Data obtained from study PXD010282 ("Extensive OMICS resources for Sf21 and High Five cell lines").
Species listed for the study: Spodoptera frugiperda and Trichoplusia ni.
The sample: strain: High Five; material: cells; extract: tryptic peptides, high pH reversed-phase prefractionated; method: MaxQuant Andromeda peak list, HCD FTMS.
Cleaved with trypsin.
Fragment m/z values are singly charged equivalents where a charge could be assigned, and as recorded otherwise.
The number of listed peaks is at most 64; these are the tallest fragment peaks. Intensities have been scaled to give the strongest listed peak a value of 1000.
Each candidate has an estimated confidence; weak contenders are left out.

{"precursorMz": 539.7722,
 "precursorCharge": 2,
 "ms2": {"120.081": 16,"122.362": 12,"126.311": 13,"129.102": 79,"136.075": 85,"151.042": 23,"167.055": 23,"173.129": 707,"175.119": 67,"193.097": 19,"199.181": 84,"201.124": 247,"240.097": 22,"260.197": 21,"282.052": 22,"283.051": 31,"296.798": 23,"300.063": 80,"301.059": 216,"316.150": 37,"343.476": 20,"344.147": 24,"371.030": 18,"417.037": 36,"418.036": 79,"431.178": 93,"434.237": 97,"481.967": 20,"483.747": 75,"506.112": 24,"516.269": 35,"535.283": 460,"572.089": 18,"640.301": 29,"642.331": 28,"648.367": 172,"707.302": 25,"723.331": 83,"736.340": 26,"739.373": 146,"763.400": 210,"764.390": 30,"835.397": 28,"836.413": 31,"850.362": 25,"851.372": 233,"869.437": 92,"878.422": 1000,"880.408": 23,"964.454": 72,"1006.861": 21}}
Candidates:
1. SLDDITSTAR	secure
Mods: none
Chemical formula: C43H75N13O19
Intensity explained: 61%
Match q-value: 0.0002
Residues whose order the peaks leave open: S1-L2, S7-A9
Labelled peaks: 175.119 [y1], 434.237 [y4], 535.283 [y5], 648.367 [y6], 763.400 [y7], 878.422 [y8], 201.124 [b2], 316.150 [b3], 431.178 [b4], 173.129 [a2], 344.147 [LDD internal]